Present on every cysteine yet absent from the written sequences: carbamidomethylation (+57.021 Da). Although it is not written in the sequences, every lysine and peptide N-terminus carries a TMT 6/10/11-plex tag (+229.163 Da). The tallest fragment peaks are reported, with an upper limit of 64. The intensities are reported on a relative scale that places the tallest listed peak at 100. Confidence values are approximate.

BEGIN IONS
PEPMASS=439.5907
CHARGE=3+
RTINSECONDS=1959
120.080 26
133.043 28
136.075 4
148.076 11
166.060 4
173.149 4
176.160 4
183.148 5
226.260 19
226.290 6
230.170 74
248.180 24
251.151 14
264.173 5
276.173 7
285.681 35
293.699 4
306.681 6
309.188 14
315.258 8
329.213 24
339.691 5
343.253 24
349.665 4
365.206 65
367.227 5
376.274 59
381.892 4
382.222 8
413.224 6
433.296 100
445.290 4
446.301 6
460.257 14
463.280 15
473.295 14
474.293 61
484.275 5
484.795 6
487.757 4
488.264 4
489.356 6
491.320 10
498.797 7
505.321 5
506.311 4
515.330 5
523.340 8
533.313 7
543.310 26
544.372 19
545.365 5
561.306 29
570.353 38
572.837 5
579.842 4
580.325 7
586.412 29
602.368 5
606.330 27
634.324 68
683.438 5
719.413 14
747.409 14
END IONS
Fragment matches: 376.274 y(1) | 433.296 y(2) | 570.353 y(3) | 285.681 y(3)^2 | 683.438 y(4) | 487.757 y(6)^2 | 343.253 b(1) | 474.293 b(2) | 634.324 b(3) | 747.409 b(4) | 315.258 a(1) | 446.301 a(2) | 606.330 a(3) | 719.413 a(4) | 251.151 int(IH) | 133.043 Imm-C(cam) | 230.170 whole tag
Putative IDs:
* IMCIHGK: 99%
Theoretical neutral mass: 1315.7510 Da
Precursor mass error: -0.6 ppm
Explained intensity: 53%
Backbone bonds with an ion: 6 of 6
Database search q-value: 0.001
From protein: ATP-dependent RNA helicase DDX55 (DDX55, Q8NHQ9)
Location: 296-302
Stretches of unproven order: none

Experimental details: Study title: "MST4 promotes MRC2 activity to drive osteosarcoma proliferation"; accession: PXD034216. This one is from Homo sapiens. Sample conditions: strain: SaOS-2; material: osteosarcoma cells; tmt mix: MST4 overexpression and empty vector control, three replicates each. The proteins had been digested by trypsin. Note that the data were acquired on Orbitrap Fusion with HCD fragmentation.